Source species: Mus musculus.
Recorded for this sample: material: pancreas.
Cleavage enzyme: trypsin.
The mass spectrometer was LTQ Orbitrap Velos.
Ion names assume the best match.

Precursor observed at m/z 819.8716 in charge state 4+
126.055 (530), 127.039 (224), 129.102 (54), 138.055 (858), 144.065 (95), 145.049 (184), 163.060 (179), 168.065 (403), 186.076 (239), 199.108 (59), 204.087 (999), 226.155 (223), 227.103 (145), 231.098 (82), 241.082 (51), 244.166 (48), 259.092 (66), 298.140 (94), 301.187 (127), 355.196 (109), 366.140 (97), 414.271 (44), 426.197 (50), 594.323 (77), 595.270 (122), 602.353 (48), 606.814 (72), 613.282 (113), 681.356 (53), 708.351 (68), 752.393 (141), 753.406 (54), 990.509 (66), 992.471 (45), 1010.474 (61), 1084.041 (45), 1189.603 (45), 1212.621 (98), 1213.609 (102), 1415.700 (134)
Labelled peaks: none made
What it could be: none found
Neutral mass: 3275.457 Da